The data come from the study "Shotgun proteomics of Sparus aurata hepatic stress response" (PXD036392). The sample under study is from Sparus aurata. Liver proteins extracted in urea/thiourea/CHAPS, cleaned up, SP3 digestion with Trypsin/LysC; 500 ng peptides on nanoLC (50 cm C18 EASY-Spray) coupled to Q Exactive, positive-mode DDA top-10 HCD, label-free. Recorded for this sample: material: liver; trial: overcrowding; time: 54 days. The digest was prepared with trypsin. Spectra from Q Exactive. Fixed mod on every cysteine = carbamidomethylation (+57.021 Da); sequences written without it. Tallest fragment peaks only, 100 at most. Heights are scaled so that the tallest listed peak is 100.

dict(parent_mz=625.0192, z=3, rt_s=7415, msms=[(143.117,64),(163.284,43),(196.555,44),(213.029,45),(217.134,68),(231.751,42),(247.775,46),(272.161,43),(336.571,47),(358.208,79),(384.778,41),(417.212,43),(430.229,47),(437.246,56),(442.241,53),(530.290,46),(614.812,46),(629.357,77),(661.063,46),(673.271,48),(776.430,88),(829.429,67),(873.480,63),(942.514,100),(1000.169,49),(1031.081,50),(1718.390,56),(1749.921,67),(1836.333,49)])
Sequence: VASTVASLTGLPFVTAPNK (confidence 90%)
Formula: C85H141N21O26
Theoretical neutral mass: 1872.0357 Da
Share of listed intensity explained: 32%
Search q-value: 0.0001
Protein match: Fumarate hydratase, mitochondrial (FH, A0A671VNF3)
Taxon: Sparus aurata
Order taken from the database: V1-L11, T15-A16, P17-K19
Fragment ions: 143.117 -> a_2; 272.161 -> internal TVA; 358.208 -> y_3; 437.246 -> y_8^2; 530.290 -> y_5; 629.357 -> y_6; 776.430 -> y_7; 873.480 -> y_8